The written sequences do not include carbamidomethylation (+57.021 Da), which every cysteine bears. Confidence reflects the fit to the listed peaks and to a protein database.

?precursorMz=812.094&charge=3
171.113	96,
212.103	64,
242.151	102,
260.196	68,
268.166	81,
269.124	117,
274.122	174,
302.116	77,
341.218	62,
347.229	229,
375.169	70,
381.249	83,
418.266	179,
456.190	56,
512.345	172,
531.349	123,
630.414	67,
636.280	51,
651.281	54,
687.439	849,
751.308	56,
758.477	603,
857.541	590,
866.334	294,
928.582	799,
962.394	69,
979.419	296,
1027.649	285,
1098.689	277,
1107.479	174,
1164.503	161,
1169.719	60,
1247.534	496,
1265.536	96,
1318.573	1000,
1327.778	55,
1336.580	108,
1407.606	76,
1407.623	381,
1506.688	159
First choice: ICTFNDDIQGTAAVAVAGVLASLK, 99%
PTMs: only the fixed ones; Formula: C106H176N28O35S; Theoretical neutral mass: 2433.2574 Da; Intensity explained: 91%; Bonds covered: 20 of 23; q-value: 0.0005
Interpreted peaks: 1318.573 (b12-H2O); 687.439 (y7); 928.582 (y10); 758.477 (y8); 857.541 (y9); 1247.534 (b11-H2O); 1407.623 (b13); 979.419 (b8); 866.334 (b7); 1027.649 (y11); 1098.689 (y12); 347.229 (y3); 418.266 (y4); 274.122 (b2); 1107.479 (b9); 1164.503 (b10); 1506.688 (b14); 531.349 (y5); 1336.580 (b12); 242.151 (int(IQ)); 1265.536 (b11); 171.113 (int(AV)); 375.169 (b3); 962.394 (b8-NH3); 260.196 (y2); 630.414 (y6); 341.218 (int(AVAV)); 1169.719 (y13); 751.308 (b6); 636.280 (b5)

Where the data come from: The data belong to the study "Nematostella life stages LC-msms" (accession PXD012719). Sample from Nematostella vectensis. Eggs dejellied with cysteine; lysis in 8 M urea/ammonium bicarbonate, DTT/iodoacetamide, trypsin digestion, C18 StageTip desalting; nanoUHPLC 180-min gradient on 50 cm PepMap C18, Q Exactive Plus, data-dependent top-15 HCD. Protease for the digest: trypsin. Charge deconvolution was applied to those fragments whose charge was readable.